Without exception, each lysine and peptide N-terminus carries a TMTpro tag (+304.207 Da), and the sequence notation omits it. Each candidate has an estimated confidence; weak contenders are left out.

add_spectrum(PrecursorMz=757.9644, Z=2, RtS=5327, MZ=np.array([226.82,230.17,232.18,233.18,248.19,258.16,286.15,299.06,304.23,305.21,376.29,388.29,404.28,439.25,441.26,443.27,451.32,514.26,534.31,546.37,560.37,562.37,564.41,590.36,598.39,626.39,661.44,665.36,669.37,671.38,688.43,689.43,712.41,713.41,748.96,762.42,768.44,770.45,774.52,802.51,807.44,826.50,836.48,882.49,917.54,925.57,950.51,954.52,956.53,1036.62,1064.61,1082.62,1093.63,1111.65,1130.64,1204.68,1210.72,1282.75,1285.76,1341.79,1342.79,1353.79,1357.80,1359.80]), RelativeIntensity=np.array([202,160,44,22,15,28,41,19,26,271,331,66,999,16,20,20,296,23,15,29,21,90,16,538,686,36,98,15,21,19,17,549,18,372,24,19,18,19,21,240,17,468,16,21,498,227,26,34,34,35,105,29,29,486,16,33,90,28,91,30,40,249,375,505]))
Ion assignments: b1 404.28, y2 598.39, b3 689.43, b2 590.36, b5 917.54, y6 1111.65, y4 826.50, y3 713.41, a1 376.29, y1 451.32, intact tag 305.21, b4 802.51, y5 925.57, b6 1064.61, a3 661.44, a2 562.37, int WV 286.15, a6 1036.62, y6-H2O 1093.63, int WV-CO 258.16, prec-H2O^2 748.96, int WVLD 514.26, a4 774.52
Proposed sequence: VWVLDFK
Certainty: almost certain, 99%
Precursor error: -0.7 ppm; Explained intensity: 72%; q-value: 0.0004; Neutral mass: 1513.914 Da; Residues the ladder does not order: none

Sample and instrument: Proteins were proteolysed with trypsin. MS/MS acquired on Orbitrap Fusion Lumos.